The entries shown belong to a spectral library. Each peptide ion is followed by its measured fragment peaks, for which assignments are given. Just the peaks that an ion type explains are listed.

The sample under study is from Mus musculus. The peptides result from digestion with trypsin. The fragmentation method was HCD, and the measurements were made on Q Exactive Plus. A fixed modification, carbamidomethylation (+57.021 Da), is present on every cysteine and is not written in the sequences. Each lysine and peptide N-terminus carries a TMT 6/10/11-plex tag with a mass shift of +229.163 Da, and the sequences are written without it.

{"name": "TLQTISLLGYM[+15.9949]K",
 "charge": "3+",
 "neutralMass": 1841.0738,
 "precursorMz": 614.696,
 "data": [[136.075, 56, "imm Y"], [173.128, 15, "int. IS-CO"], [183.112, 10, "int. IS-H2O"], [193.096, 28, "int. GY-CO"], [201.122, 12, "int. IS"], [221.091, 7, "int. GY"], [230.159, 12, "y2-CH4SO 2+"], [230.169, 52, "intact tag"], [262.158, 12, "y2 2+"], [284.159, 22, "int. TIS-H2O"], [302.170, 5, "int. TIS"], [311.690, 8, "y3-CH4SO 2+"], [314.204, 7, "int. ISL"], [331.216, 18, "b1"], [343.689, 12, "y3 2+"], [376.274, 73, "y1"], [444.300, 32, "b2"], [459.311, 57, "y2-CH4SO"], [523.309, 39, "y2"], [544.364, 6, "a3"], [572.359, 74, "b3"], [622.374, 26, "y3-CH4SO"], [645.412, 9, "a4"], [655.395, 28, "b4-H2O"], [673.405, 73, "b4"], [679.394, 100, "y4-CH4SO"], [686.370, 12, "y3"], [743.392, 45, "y4"], [758.495, 7, "a5"], [768.478, 8, "b5-H2O"], [786.489, 24, "b5"], [792.477, 25, "y5-CH4SO"], [855.509, 73, "b6-H2O"], [873.520, 43, "b6"], [958.604, 5, "a7"], [968.595, 13, "b7-H2O"], [986.604, 12, "b7"], [992.595, 6, "y7-CH4SO"], [1156.702, 5, "b9"]]}
Match confidence: 0.99

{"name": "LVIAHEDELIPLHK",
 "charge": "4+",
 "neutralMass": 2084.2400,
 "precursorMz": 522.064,
 "data": [[102.055, 4, "imm E"], [110.071, 100, "imm H"], [183.148, 11, "int. IP-CO"], [209.102, 3, "int. AH"], [211.143, 3, "int. IP"], [217.080, 2, "int. ED-CO"], [227.065, 3, "int. ED-H2O"], [230.169, 37, "intact tag"], [243.133, 4, "int. EL"], [245.076, 12, "int. ED"], [257.170, 56, "y2 2+"], [267.108, 3, "int. HE"], [313.711, 6, "y3 2+"], [315.258, 4, "a1"], [343.252, 13, "b1"], [348.201, 2, "int. PLH"], [356.107, 4, "int. EDE-H2O"], [358.159, 6, "int. DEL"], [362.237, 17, "y4 2+"], [374.117, 6, "int. EDE"], [376.274, 62, "y1"], [382.134, 3, "int. HED"], [382.253, 17, "b5 2+"], [414.326, 3, "a2"], [442.320, 26, "b2"], [446.774, 17, "b6 2+"], [487.200, 3, "int. EDEL"], [495.282, 2, "b7-H2O 2+"], [504.287, 44, "b7 2+"], [511.176, 4, "int. HEDE"], [513.332, 45, "y2"], [555.404, 24, "b3"], [559.803, 3, "b8-H2O 2+"], [568.808, 80, "b8 2+"], [616.343, 3, "b9-H2O 2+"], [625.350, 31, "b9 2+"], [626.444, 38, "b4"], [681.891, 3, "b10 2+"], [723.467, 24, "y4"], [763.498, 4, "b5"]]}
Match confidence: 0.99

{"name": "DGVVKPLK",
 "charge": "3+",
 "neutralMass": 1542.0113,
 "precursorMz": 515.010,
 "data": [[230.169, 100, "intact tag"], [345.196, 25, "b1"], [376.274, 37, "y1"], [402.217, 10, "b2"], [472.337, 15, "y4 2+"], [473.291, 14, "a3"], [479.309, 28, "b5 2+"], [489.358, 4, "y2"], [501.285, 25, "b3"], [521.872, 8, "y5 2+"], [584.378, 5, "b7 2+"], [586.410, 61, "y3"], [599.916, 34, "y7 2+"], [600.353, 19, "b4"]]}
Match confidence: 0.99

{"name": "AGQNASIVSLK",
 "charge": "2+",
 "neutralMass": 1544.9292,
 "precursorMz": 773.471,
 "data": [[186.087, 3, "int. GQ"], [230.169, 100, "intact tag"], [273.211, 17, "a1"], [301.206, 22, "b1"], [330.233, 2, "a2"], [358.227, 13, "b2"], [376.274, 41, "y1"], [458.291, 10, "a3"], [486.286, 19, "b3"], [489.359, 14, "y2"], [572.334, 7, "a4"], [576.390, 33, "y3"], [600.329, 23, "b4"], [643.372, 9, "a5"], [671.365, 18, "b5"], [675.457, 22, "y4"], [730.404, 6, "a6"], [740.388, 8, "b6-H2O"], [758.397, 33, "b6"], [764.463, 6, "precursor-H2O 2+"], [764.957, 17, "precursor-NH3 2+"], [788.541, 5, "y5"], [843.484, 8, "a7"], [854.459, 3, "b7-NH3"], [871.480, 19, "b7"], [875.572, 10, "y6"], [946.610, 5, "y7"], [970.547, 15, "b8"], [1039.569, 5, "b9-H2O"], [1057.578, 9, "b9"], [1060.652, 5, "y8"], [1152.647, 4, "b10-H2O"], [1170.663, 5, "b10"], [1245.735, 6, "y10"]]}
Match confidence: 0.99

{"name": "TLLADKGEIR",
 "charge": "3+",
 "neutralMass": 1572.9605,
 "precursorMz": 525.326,
 "data": [[102.055, 4, "imm E"], [112.087, 4, "imm R-NH3"], [158.092, 14, "y1-NH3"], [175.118, 67, "y1"], [187.071, 4, "int. AD"], [230.169, 50, "intact tag"], [271.175, 10, "y2-NH3"], [288.202, 100, "y2"], [303.222, 5, "a1"], [331.216, 19, "b1"], [416.264, 53, "y5 2+"], [416.307, 4, "a2"], [426.292, 3, "b2-H2O"], [444.300, 22, "b2"], [509.297, 4, "y7 2+"], [509.797, 4, "y7 2+ iso1"], [519.322, 7, "precursor-H2O 3+"], [544.327, 14, "int. ADK"], [550.856, 7, "b6 2+"], [557.384, 15, "b3"], [565.837, 6, "y8 2+"], [579.366, 15, "b7 2+"], [622.380, 10, "y9 2+"], [628.419, 6, "b4"], [643.887, 77, "b8 2+"], [743.447, 27, "b5"], [831.522, 4, "y5"]]}
Match confidence: 0.99

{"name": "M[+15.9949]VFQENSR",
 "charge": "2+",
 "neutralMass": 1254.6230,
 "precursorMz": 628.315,
 "data": [[112.087, 3, "imm R-NH3"], [120.081, 4, "imm F"], [158.092, 7, "y1-NH3"], [175.118, 14, "y1"], [230.169, 23, "intact tag"], [245.124, 4, "y2-NH3"], [262.149, 3, "y2"], [359.166, 4, "y3-NH3"], [376.192, 7, "y3"], [377.205, 3, "b1"], [412.275, 7, "b2-CH4SO"], [476.274, 2, "b2"], [559.343, 7, "b3-CH4SO"], [596.318, 100, "precursor-CH4SO 2+"], [623.339, 2, "b3"], [633.293, 2, "y5"], [687.400, 7, "b4-CH4SO"], [780.360, 4, "y6"], [816.442, 7, "b5-CH4SO"], [879.428, 5, "y7"], [930.485, 2, "b6-CH4SO"]]}
Match confidence: 0.99